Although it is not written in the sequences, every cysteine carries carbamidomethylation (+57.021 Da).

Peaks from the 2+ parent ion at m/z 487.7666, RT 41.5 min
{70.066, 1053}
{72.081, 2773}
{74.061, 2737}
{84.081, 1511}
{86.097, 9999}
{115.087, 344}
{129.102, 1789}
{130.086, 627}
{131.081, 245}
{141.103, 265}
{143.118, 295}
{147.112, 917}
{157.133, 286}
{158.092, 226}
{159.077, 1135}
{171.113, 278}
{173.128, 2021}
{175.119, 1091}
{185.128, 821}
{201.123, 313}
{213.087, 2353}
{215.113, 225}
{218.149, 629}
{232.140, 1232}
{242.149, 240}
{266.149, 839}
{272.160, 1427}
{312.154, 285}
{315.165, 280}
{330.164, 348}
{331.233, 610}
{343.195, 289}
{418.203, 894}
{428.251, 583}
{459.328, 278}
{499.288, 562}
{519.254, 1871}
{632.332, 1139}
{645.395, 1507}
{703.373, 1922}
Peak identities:
175.119	y1 +R
232.140	y2 +G
418.203	y4 +GE
519.254	y5 +T
632.332	y6 +L
703.373	y7 +A
159.077	b2 +TG
272.160	b3 +I
343.195	b4 +A
158.092	y1-NH3
215.113	y2-NH3
74.061	a1
131.081	a2
143.118	int(GI-CO)
157.133	int(IA-CO)
171.113	int(GI)
185.128	int(IA)
242.149	int(GIA)
86.097	imm. L/I
Proposed peptide: TGIALTGEGR
Match probability: 0.99
Modified residues: none; Molecular formula: C40H71N13O15; Monoisotopic mass: 973.5193 Da; Error: -0.6 ppm

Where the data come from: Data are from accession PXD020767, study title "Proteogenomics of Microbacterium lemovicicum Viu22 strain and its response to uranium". The sample was prepared from Microbacterium sp. LEw-1055. Sample conditions: strain: Viu22. The proteins had been digested by trypsin. Source instrument: Q Exactive HF.